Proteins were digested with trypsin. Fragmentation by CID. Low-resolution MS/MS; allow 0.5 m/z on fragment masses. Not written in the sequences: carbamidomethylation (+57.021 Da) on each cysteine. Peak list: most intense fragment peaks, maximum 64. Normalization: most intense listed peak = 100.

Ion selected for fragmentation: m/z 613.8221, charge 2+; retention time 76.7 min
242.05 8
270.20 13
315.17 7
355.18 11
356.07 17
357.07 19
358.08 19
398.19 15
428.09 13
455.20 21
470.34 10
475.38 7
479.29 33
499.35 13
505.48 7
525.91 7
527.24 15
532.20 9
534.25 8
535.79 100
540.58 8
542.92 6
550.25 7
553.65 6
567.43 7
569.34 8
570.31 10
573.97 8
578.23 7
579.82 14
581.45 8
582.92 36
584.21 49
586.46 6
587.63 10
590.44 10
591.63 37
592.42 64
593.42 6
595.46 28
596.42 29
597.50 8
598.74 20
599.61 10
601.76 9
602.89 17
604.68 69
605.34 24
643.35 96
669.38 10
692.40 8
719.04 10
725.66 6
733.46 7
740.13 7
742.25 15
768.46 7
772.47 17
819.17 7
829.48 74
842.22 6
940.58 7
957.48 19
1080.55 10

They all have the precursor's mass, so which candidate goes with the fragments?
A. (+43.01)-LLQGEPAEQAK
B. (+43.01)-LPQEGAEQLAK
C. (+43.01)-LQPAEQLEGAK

Choice A, (+43.01)-LLQGEPAEQAK.

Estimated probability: 0.85
Fragment ions:
242.05,a2
270.20,b2
398.19,b3
455.20,b4
475.38,y4
479.29,y9++
535.79,y10++
567.43,b5-NH3
584.21,b5
604.68,precursor-H2O++
643.35,y6
772.47,y7
829.48,y8
940.58,y9-NH3
957.48,y9
1080.55,b10